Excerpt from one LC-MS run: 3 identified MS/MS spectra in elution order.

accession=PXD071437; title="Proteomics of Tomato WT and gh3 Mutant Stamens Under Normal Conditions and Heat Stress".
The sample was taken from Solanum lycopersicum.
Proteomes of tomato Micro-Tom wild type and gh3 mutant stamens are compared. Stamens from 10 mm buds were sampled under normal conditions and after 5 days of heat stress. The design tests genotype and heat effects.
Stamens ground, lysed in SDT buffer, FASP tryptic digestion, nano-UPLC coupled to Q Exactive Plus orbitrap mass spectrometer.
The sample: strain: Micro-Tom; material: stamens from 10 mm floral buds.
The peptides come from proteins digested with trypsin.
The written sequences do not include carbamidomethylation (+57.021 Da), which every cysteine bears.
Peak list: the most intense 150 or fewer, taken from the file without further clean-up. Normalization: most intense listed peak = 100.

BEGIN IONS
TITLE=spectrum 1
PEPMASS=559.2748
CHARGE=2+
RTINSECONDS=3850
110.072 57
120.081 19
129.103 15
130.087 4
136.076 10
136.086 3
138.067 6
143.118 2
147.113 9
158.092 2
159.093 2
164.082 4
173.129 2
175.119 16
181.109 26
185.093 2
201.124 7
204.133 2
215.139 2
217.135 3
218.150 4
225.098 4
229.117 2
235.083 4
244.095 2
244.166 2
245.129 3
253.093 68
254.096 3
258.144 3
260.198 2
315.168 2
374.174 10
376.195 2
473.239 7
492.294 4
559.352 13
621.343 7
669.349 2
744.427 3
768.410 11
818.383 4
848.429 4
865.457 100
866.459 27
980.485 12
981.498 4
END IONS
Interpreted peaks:
- 110.072: imm(H)
- 120.081: imm(F)
- 158.092: y1-NH3
- 175.119: y1
- 201.124: internal-EV-CO
- 217.135: internal-PF-CO
- 225.098: a2
- 229.117: internal-EV
- 235.083: b2-H2O
- 245.129: internal-PF
- 253.093: b2
- 254.096: b2 M+1
- 374.174: internal-PFE
- 376.195: y3-NH3
- 473.239: internal-PFEV
- 492.294: y4
- 621.343: y5
- 768.410: y6
- 848.429: y7-NH3
- 865.457: y7
- 866.459: y7 M+1
- 980.485: y8
Sequence: HDPFEVFAR (0.99)
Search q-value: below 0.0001
Protein match: Probable glucan 1,3-alpha-glucosidase (gluII, A0A3Q7G3K3)
Organism: Solanum lycopersicum
Residues the ladder does not order: V6-A8

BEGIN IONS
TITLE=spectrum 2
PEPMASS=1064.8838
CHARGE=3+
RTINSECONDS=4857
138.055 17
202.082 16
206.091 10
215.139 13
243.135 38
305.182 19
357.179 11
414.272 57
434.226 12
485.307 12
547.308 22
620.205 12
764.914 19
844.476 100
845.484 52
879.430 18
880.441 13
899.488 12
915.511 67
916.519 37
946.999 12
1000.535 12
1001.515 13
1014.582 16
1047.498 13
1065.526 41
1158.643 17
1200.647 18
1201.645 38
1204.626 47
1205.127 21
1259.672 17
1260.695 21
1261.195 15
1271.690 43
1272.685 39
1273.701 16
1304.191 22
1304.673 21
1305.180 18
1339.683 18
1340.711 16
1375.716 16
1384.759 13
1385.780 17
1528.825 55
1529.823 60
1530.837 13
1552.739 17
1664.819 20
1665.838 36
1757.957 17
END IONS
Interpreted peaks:
- 202.082: internal-NS
- 215.139: a2
- 243.135: b2
- 305.182: y3
- 357.179: b3
- 434.226: y4
- 547.308: y5
- 764.914: y16++
- 844.476: y8
- 845.484: y8 M+1
- 915.511: y9
- 916.519: y9 M+1
- 946.999: y20++
- 1014.582: y10
- 1158.643: y12
- 1259.672: y13
- 1304.191: y27++
- 1339.683: y28++
- 1528.825: y16
- 1529.823: y16 M+1
- 1530.837: y16 M+2
- 1664.819: b17
Sequence: LENSAASIAESVQHGGLPATTGSVAPSILETGK (0.90)
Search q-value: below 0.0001
Protein match: Cell wall hydroxyproline-rich glycoprotein (A0A3Q7EUE4)
Organism: Solanum lycopersicum
Residues the ladder does not order: L1-E2, S4-A5, S7-Q13, H14-L17, P18-T20, G22-S23, P26-I28, T31-K33

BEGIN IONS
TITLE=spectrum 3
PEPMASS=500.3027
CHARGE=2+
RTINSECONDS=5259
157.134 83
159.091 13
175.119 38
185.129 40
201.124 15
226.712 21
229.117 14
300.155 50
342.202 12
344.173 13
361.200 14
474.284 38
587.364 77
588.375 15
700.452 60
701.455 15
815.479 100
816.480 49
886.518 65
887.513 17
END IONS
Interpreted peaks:
- 159.091: imm(W)
- 175.119: y1
- 300.155: b3
- 344.173: y2-NH3
- 361.200: y2
- 474.284: y3
- 587.364: y4
- 700.452: y5
- 701.455: y5 M+1
Sequence: VAEILLWR (0.99)
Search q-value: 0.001
Protein match: Reticulon-like protein (HSD3, A0A3Q7JUE9)
Organism: Solanum lycopersicum
Residues the ladder does not order: V1-E3